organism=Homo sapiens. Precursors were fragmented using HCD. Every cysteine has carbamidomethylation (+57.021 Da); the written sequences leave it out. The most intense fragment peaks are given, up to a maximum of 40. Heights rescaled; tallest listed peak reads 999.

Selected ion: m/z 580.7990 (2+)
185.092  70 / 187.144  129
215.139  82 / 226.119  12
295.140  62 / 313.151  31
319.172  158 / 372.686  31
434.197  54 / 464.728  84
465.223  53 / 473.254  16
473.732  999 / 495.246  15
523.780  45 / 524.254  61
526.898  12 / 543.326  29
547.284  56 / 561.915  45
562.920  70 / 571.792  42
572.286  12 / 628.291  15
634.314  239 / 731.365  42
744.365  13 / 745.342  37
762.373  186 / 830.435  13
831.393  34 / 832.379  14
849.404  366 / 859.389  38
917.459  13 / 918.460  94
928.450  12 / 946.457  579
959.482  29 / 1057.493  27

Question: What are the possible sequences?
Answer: LTPSQSLDGSR - 99%

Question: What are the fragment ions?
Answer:
185.09 internal PS
187.14 a2
215.14 b2
295.14 internal PSQ-H2O
313.15 internal PSQ
319.17 y3
372.69 y7-H2O²⁺
434.20 y4
464.73 y9-H2O²⁺
465.22 y9-NH3²⁺
473.73 y9²⁺
524.25 y10²⁺
547.28 y5
571.79 parent-H2O²⁺
572.29 parent-NH3²⁺
628.29 internal PSQSLD
634.31 y6
744.37 y7-H2O
745.34 y7-NH3
762.37 y7
831.39 y8-H2O
832.38 y8-NH3
849.40 y8
928.45 y9-H2O
946.46 y9